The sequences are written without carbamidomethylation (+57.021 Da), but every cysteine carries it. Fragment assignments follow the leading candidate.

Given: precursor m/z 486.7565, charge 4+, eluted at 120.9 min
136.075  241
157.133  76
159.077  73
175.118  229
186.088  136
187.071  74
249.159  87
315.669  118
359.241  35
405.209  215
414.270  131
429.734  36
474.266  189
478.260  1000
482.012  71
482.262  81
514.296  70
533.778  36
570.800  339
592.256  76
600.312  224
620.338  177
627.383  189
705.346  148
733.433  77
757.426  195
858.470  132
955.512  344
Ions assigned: 429.734 = y7++, 955.512 = y8 +P, 478.260 = y8++, 570.800 = y10++ +GQ, 620.338 = y11++ +V, 592.256 = b5, 705.346 = b6 +L, 533.778 = y9-NH3++, 249.159 = a2, 159.077 = int. GE-CO, 186.088 = int. GQ, 187.071 = int. GE, 136.075 = immonium Y
Call: YLGEELVGQPSSHIMRK (strong, 90%)
Mods: none | Formula: C85H138N24O26S | Calculated mass: 1942.9935 Da | Matched intensity: 58% | Backbone bonds with an ion: 5 of 16 | Organism: Pseudomonas putida | Neutral mass: 1942.997 Da | Residues the ladder does not order: Y1-E5, G8-Q9, S11-K17

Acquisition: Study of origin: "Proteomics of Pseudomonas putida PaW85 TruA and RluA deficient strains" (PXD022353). The sample is from Pseudomonas putida KT2440. Experimental condition: strain: PaW85 (KT2440 isogenic); material: whole cells; genotype: truA deletion; medium: M9 glucose + casamino acids; time: mid-log phase. Digestion protease: trypsin. Spectra from LTQ Orbitrap XL.